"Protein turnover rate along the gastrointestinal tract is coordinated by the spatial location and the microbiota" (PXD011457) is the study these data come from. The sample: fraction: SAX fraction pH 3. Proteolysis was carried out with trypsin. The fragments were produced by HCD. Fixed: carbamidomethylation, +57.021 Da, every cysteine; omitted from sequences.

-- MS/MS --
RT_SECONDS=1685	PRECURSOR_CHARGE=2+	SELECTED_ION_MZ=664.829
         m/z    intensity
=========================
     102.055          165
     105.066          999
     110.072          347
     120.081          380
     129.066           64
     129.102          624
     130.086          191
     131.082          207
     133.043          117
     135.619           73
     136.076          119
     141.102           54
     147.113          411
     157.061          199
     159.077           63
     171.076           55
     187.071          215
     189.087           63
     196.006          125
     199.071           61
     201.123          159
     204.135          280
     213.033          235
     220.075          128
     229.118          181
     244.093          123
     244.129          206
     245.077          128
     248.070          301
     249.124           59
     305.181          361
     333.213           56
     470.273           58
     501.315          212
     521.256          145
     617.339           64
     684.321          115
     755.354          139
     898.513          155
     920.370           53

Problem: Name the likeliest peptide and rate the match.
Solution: ADEDPALFHSVK (99%)

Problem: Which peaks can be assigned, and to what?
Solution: {"102.055": "imm. E", "110.072": "imm. H", "120.081": "imm. F", "129.102": "y(1)-H2O", "130.086": "y(1)-NH3", "147.113": "y(1)", "159.077": "a(2)", "187.071": "b(2)", "333.213": "y(3)", "470.273": "y(4)", "617.339": "y(5)", "898.513": "y(8)"}
Probable second peptide in the scan: SCSGVEFSTSGHAYTDTGK [z=3] - y(2) 204.135, b(2) 248.070, y(3) 305.181, y(5) 521.256, y(6) 684.321, y(7) 755.354